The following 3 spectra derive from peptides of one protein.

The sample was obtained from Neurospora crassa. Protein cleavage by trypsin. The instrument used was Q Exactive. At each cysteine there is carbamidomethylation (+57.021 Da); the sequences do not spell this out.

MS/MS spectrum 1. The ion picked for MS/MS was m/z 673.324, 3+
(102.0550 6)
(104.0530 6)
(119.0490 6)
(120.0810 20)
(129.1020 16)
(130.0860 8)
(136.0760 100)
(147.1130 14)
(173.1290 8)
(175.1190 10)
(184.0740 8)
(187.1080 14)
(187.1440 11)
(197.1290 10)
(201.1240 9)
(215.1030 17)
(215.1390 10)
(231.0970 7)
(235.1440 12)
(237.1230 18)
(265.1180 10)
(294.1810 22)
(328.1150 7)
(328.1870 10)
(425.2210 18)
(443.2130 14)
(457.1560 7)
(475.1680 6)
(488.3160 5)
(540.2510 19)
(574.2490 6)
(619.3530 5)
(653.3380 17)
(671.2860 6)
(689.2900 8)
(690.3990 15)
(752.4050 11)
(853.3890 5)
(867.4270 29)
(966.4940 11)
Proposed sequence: LTEEDTVTYVDVLDMFK
Confidence: 0.99
Fragment matches: 102.0550 imm(E), 104.0530 imm(M), 120.0810 imm(F), 129.1020 y1-H2O, 130.0860 y1-NH3, 136.0760 imm(Y), 147.1130 y1, 173.1290 int. TV-CO, 187.1080 int. VD-CO, 187.1440 a2, 197.1290 b2-H2O, 201.1240 int. TV, 215.1030 int. VD, 215.1390 b2, 231.0970 int. TE, 237.1230 int. TY-CO, 265.1180 int. TY, 294.1810 y2, 328.1870 int. DVL, 425.2210 y3, 443.2130 int. DVLD, 475.1680 int. TEED, 540.2510 y4, 653.3380 y5, 671.2860 b6-H2O, 689.2900 b6, 752.4050 y6, 867.4270 y7, 966.4940 y8

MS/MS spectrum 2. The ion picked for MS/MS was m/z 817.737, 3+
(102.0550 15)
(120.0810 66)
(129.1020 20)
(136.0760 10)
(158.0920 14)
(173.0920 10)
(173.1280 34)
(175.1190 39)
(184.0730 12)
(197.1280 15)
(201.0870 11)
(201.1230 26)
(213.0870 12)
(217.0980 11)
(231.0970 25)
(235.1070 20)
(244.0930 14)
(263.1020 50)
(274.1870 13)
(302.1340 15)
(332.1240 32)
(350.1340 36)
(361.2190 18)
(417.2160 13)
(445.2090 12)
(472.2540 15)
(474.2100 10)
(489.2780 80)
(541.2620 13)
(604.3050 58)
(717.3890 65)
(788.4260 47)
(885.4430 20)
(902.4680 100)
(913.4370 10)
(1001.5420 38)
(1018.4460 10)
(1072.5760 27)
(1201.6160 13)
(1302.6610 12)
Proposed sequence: FDSLSADQTALTEAVNALDQSVR
Confidence: 0.99
Fragment matches: 102.0550 imm(E), 120.0810 imm(F), 158.0920 y1-NH3, 173.0920 int. TA, 173.1280 int. SL-CO, 175.1190 y1, 201.0870 int. EA, 201.1230 int. SL, 213.0870 int. TE-H2O, 231.0970 int. TE, 235.1070 a2, 244.0930 int. DQ, 263.1020 b2, 274.1870 y2, 302.1340 int. TEA, 332.1240 b3-H2O, 350.1340 b3, 361.2190 y3, 445.2090 b4-H2O, 472.2540 y4-NH3, 489.2780 y4, 604.3050 y5, 717.3890 y6, 788.4260 y7, 885.4430 y8-NH3, 902.4680 y8, 1001.5420 y9, 1018.4460 b10-H2O, 1072.5760 y10, 1201.6160 y11, 1302.6610 y12

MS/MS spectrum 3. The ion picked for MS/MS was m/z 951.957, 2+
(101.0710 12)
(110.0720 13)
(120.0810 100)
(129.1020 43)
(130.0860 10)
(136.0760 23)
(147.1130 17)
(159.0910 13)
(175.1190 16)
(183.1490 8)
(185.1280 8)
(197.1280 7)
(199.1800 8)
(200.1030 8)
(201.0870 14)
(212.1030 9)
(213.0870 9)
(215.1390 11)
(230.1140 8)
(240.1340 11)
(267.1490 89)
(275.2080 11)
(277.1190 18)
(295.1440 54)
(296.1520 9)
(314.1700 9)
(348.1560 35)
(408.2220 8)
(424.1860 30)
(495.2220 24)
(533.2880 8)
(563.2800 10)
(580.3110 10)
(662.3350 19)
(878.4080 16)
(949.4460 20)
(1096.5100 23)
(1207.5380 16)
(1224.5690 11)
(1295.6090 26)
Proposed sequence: FFEALAQFATDEEEKK
Confidence: 0.99
Fragment matches: 101.0710 imm(Q), 120.0810 imm(F), 129.1020 y1-H2O, 130.0860 y1-NH3, 147.1130 y1, 185.1280 int. AL, 200.1030 int. AQ, 201.0870 int. EA, 267.1490 a2, 275.2080 y2, 277.1190 int. FE, 295.1440 b2, 314.1700 int. EAL, 348.1560 int. FEA, 424.1860 b3, 495.2220 b4, 533.2880 y4, 662.3350 y5, 878.4080 y7, 949.4460 y8, 1096.5100 y9, 1207.5380 y10-NH3, 1224.5690 y10, 1295.6090 y11

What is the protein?
assimilatory sulfite reductase (NADPH) (cys-2, Q7RZE3).

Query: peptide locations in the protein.
FDSLSADQTALTEAVNALDQSVR (552-574), FFEALAQFATDEEEKK (745-760), LTEEDTVTYVDVLDMFK (777-793).

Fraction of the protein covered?
Sequence coverage: 56/1030 residues, 5%.